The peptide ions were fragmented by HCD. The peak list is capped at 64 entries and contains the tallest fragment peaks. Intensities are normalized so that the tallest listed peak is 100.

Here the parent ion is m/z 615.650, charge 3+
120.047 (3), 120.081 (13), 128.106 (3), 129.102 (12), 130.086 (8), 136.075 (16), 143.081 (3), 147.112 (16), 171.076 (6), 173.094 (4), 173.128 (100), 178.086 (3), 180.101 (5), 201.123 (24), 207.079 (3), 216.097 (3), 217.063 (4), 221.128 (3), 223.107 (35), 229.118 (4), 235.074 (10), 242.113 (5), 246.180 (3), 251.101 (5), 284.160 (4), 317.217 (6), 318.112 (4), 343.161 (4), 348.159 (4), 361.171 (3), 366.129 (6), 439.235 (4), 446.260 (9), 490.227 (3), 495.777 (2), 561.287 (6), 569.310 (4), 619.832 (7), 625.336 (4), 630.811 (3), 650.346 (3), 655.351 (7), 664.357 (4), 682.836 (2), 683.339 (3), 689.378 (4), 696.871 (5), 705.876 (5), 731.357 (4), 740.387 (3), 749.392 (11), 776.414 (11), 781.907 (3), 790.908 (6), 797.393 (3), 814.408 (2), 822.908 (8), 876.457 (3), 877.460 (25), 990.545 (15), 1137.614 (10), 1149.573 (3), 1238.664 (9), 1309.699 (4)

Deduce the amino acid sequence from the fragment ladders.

The precursor appears at m/z 615.650 with charge 3+; its neutral mass is 1843.928 Da.

The y series is read from the C-terminus and starts from water plus a proton (19.018):
y1 147.112: +128.094 = K
y3 317.217: +170.105 = possibly A + V, or G + L/I
y4 446.260: +129.043 = E
y5 561.287: +115.027 = D
y6 689.378: +128.091 = K
y7 776.414: +87.036 = S
y8 877.460: +101.046 = T
y9 990.545: +113.085 = L/I
y10 1137.614: +147.069 = F
y11 1238.664: +101.050 = T
y12 1309.699: +71.035 = A
The last y ion falls 535.24 short of MH+, which corresponds to residues left unassigned

For the b series, read from the N-terminus and start from a proton (1.007):
b2 201.123: +200.116 = possibly L/I + S, or T + V
b3 348.159: +147.036 = M(+15.99)

Between the cleavages of b 348.159 and y 1309.699, by the precursor mass: 188.08 = possibly S + T

What the steps support is {200.116}M[Oxidation]{188.08}ATFLTSKDE{170.105}K; they leave the rest open. I and L are not distinguished.

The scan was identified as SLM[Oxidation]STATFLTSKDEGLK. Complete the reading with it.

- SL: calculated 200.116, observed 200.116
- ST: calculated 188.080, observed 188.08
- GL: calculated 170.106, observed 170.105
Peptide mass: 1843.924 Da (calculated).

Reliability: high, 99%
Annotated peaks: immonium F = 120.081; y1-H2O = 129.102; y1-NH3 = 130.086; y1 = 147.112; a2 = 173.128; b2 = 201.123; internal M[Oxidation]S-CO = 207.079; internal M[Oxidation]S-H2O = 217.063; internal M[Oxidation]S = 235.074; b3-CH4SO = 284.160; y3 = 317.217; b3 = 348.159; internal STAT = 361.171; y8++ = 439.235; y4 = 446.260; y9++ = 495.777; y5 = 561.287; y10++ = 569.310; y11++ = 619.832; y12++ = 655.351; y6 = 689.378; y13-H2O++ = 696.871; y13++ = 705.876; y14-H2O++ = 740.387; y14++ = 749.392; y7 = 776.414; y15-CH4SO++ = 790.908; y15++ = 822.908; y8 = 877.460; y9 = 990.545; y10 = 1137.614; y11 = 1238.664; y12 = 1309.699